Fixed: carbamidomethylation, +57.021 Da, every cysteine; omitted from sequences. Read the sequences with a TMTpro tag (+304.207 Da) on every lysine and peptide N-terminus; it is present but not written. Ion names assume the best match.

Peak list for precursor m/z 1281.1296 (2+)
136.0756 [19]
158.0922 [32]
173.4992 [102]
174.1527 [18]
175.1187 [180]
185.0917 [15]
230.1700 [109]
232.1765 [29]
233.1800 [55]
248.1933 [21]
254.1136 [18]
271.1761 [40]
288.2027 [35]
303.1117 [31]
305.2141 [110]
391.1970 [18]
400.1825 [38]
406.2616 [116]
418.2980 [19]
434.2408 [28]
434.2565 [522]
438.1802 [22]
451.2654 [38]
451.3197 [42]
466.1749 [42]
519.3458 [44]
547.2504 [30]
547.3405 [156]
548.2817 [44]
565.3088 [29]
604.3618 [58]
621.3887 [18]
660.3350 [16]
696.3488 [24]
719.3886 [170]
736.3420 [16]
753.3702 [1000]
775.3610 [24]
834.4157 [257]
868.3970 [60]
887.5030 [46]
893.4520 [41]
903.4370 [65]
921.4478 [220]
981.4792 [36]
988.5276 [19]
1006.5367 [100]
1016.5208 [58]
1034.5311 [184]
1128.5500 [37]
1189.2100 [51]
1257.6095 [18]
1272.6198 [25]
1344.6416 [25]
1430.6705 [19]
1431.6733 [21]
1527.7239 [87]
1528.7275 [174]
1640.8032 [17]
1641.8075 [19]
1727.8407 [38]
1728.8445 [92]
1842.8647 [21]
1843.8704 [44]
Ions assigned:
753.3702 y6
434.2565 b1
834.4157 b5
921.4478 b6
1034.5311 b7
175.1187 y1
719.3886 b4
547.3405 b2
406.2616 a1
305.2141 whole tag
1006.5367 a7
1527.7239 y13
903.4370 b6-18
868.3970 y7
1016.5208 b7-18
604.3618 b3
548.2817 y4-17
519.3458 a2
1843.8704 y16 isotope
466.1749 internal GMNY
893.4520 a6
271.1761 y2-17
451.2654 y3
400.1825 internal PSSQ
1727.8407 y15
1128.5500 y9
981.4792 y8
288.2027 y2
158.0922 y1-17
303.1117 internal GMN
547.2504 internal PSSQF
565.3088 y4
434.2408 y3-17
1272.6198 prec-17^2
696.3488 y5
1431.6733 y12 isotope
1842.8647 y16
1641.8075 y14 isotope
1430.6705 y12
136.0756 Imm-Y
391.1970 internal NYL
1640.8032 y14
736.3420 y6-17
660.3350 internal PSSQFL
185.0917 internal PS
Best match: ELGDDSLPSSQFLDGMNYLR
Certainty: almost certain
Could also be: nothing close
Chemical formula: C105[13C]7H174N26[15N]2O38S; Precursor mass error: +0.2 ppm; Explained intensity: 82%; From protein: Ankyrin 2 (Ank2, F1M5N3); Protein's organism: Rattus norvegicus; Neutral mass: 2560.245 Da

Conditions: The sample is from Rattus norvegicus. Recorded for this sample: material: whole brain. Protein cleavage by trypsin. The instrument in this experiment was Orbitrap Fusion; ions were fragmented by HCD.